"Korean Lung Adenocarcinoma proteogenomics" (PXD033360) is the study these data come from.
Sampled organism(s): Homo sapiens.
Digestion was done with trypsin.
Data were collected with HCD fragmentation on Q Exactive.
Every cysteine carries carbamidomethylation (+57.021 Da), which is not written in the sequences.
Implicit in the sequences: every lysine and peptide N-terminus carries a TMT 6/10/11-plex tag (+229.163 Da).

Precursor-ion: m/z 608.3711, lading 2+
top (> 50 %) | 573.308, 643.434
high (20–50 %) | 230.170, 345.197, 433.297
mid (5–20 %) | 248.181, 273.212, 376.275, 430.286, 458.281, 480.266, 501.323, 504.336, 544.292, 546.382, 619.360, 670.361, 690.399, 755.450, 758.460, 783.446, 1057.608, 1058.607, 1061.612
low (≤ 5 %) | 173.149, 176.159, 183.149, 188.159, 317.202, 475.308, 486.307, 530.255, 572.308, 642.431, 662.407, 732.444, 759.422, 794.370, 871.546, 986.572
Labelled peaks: 230.170 intact tag, 317.202 a1, 345.197 b1, 376.275 y1, 430.286 a2, 433.297 y2, 458.281 b2, 546.382 y3, 573.308 b3, 643.434 y4, 670.361 b4, 755.450 a5, 758.460 y5, 783.446 b5, 871.546 y6
Matches: {"DLDPIGK": "99%"}
Calculated monoisotopic mass: 1214.7276 Da; Precursor error: +0.0 ppm; Backbone bonds with an ion: 6 of 6; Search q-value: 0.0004; Organism: Homo sapiens; Measured neutral mass: 1214.728 Da